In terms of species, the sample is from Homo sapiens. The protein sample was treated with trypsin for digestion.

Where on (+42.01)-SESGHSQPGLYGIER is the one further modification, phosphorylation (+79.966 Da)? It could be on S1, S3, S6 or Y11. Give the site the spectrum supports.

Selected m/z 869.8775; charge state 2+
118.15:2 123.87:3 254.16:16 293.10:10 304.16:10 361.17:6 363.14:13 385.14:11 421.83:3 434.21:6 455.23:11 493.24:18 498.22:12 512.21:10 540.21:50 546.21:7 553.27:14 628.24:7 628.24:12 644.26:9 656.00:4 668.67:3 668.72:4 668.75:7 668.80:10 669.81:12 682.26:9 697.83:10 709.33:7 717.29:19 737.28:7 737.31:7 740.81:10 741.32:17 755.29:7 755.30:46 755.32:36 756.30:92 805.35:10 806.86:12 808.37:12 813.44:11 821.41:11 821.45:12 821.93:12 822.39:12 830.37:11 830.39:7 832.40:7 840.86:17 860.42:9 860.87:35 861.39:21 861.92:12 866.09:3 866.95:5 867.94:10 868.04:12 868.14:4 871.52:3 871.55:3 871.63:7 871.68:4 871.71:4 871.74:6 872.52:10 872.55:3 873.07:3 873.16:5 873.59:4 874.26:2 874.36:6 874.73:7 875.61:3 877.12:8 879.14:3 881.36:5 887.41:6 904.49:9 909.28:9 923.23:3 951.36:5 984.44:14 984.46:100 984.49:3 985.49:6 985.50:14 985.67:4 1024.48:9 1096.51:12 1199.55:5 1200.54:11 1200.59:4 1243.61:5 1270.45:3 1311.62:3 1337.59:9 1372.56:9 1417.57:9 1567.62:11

Site = Y11; peptide = (+42.01)-SESGHSQPGLY(+79.97)GIER. When tested against y5+ at 717.29, b7+ at 755.30 and y8+ at 984.46, the placement at Y11 holds and the placement at S6 does not. The assignment to Y11 agrees with b5+ at 540.21, b7+ at 755.30 and y8+ at 984.46, while the assignment to S3 does not. Ion evidence (b5+ at 540.21, b7+ at 755.30 and y8+ at 984.46) fits Y11, not S1.

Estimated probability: 0.99
Identified fragments: 984.46 -> y8+; 540.21 -> b5+; 755.30 -> b7+; 860.87 -> p-H2O++; 717.29 -> y5+; 385.14 -> b4-H2O+; 830.37 -> y6+; 668.80 -> y11++; 805.35 -> y14++; 304.16 -> y2+; 1417.57 -> b13-H2O+; 737.28 -> b7-H2O+; 887.41 -> y7+; 1199.55 -> y10+